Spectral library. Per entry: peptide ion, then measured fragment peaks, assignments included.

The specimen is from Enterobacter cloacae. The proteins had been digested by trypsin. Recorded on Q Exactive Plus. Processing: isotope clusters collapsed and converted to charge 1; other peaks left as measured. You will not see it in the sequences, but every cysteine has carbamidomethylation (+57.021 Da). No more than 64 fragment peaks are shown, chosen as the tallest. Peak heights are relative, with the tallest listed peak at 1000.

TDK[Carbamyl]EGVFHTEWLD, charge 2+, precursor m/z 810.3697
[159.092, 1000] <immonium W>
[127.087, 510]
[1144.530, 510]
[130.066, 467]
[1170.513, 450] <b10-NH3>
[247.130, 435] <y2>
[1187.539, 413] <b10>
[800.358, 388] <y6>
[1103.521, 379] <y9>
[1356.591, 318] <b11-NH3>
[388.184, 306] <b3>
[857.398, 301]
[671.316, 285]
[272.177, 281]
[136.076, 279]
[217.082, 272] <b2>
[1330.608, 268]
[129.103, 263]
[284.129, 258]
[1232.563, 226] <y10>
[1345.624, 224] <a11>
[371.157, 220] <b3-NH3>
[120.081, 212] <immonium F>
[1312.605, 197]
[814.395, 190]
[1099.528, 188]
[782.348, 180] <y6-H2O>
[971.468, 179]
[986.439, 179]
[515.227, 174] <internal-FHTE>
[300.172, 171]
[1302.618, 169]
[970.483, 167]
[542.276, 161]
[326.136, 161]
[1140.526, 159]
[343.162, 153]
[1214.563, 152] <y10-H2O>
[1328.602, 151]
[144.114, 151]
[829.402, 146]
[947.430, 145] <y7>
[1085.512, 143] <y9-H2O>
[1152.509, 141]
[701.304, 140]
[1126.523, 140]
[665.809, 139]
[794.388, 135]
[1227.611, 134]
[189.088, 124] <a2>
[171.077, 124]
[914.446, 123]
[1443.696, 122]
[417.178, 117] <internal-TEW>
[1157.544, 116]
[441.228, 112] <internal-GVFH>
[1373.625, 111] <b11>
[175.120, 107]
[632.318, 101]
[942.471, 99]
[653.308, 98]
[1700.853, 89]
[839.375, 88]
[958.450, 86]
How sure: 90%

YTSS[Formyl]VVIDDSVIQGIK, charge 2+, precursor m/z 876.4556
[1087.603, 1000] <y10>
[974.516, 843] <y9>
[1186.672, 753] <y11>
[136.076, 460] <immonium Y>
[1487.793, 303] <y14>
[237.124, 240] <a2>
[265.119, 239] <b2>
[859.495, 239] <y8>
[502.233, 197]
[445.278, 195] <y4>
[192.102, 186]
[558.366, 172] <y5>
[317.219, 152] <y3>
[403.161, 142]
[520.241, 141]
[744.467, 140] <y7>
[256.130, 136]
[357.179, 130]
[247.109, 118] <b2-H2O>
[334.140, 116] <b3-H2O>
[421.173, 114]
[484.225, 110]
[1285.740, 109] <y12>
[129.103, 102] <y1-H2O>
[428.254, 92] <y4-NH3>
[147.113, 82] <y1>
[601.306, 70]
[175.119, 68]
[401.206, 66] <internal-SS[Formyl]VV>
[302.136, 64] <internal-SS[Formyl]V>
[530.249, 64]
[329.182, 60]
[1400.762, 59] <y13>
[258.109, 59]
[619.312, 54]
[130.086, 52] <y1-NH3>
[1089.622, 48]
[339.166, 46]
[517.268, 45]
[629.315, 45]
[127.087, 45]
[263.140, 45]
[760.356, 44]
[427.269, 43] <y4-H2O>
[657.432, 43] <y6>
[215.139, 42]
[538.254, 42]
[492.248, 42]
[828.405, 41]
[185.165, 41]
[186.088, 41] <internal-QG>
[299.173, 41] <internal-IQG>
[197.129, 38]
[833.471, 37]
[268.167, 37]
[438.241, 37]
[244.166, 35]
[871.395, 35]
[959.530, 35]
[665.315, 35] <b6>
[1001.501, 35]
[319.166, 34]
[171.077, 34]
[201.124, 34]
How sure: 85%

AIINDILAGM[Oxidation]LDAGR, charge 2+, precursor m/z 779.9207
[601.371, 1000]
[175.119, 766] <y1>
[885.567, 761]
[244.093, 752]
[120.081, 696]
[772.470, 652]
[502.300, 631]
[919.469, 525] <y9>
[736.917, 508]
[127.087, 417]
[855.471, 417] <y9-CH4SO>
[1039.627, 394]
[868.536, 386]
[157.134, 374] <a2>
[842.553, 374]
[129.103, 373]
[185.129, 359] <b2>
[735.347, 357] <y7>
[742.384, 338] <y8-CH4SO>
[343.162, 338]
[806.383, 332] <y8>
[755.447, 326]
[657.264, 321]
[375.133, 319]
[115.051, 317]
[136.076, 303]
[1013.652, 294]
[728.402, 290]
[260.107, 290]
[373.256, 288]
[674.293, 272]
[1429.829, 264]
[110.072, 261]
[729.478, 259]
[527.285, 234] <b5>
[242.151, 226]
[1292.691, 225]
[1197.621, 222] <y12-CH4SO>
[311.177, 221]
[671.350, 218] <y7-CH4SO>
[863.400, 218]
[187.144, 198]
[749.907, 198]
[274.188, 197]
[159.092, 195]
[201.088, 193]
[696.366, 184]
[787.379, 182]
[226.119, 177]
[355.163, 174]
[1056.667, 174]
[1383.768, 171]
[1171.562, 168]
[1147.589, 167] <y11>
[201.124, 164]
[1032.549, 162] <y10>
[215.139, 160]
[1123.688, 160]
[169.098, 156]
[1167.691, 152]
[147.113, 152]
[625.357, 151]
[379.161, 150]
[133.043, 148]
How sure: 90%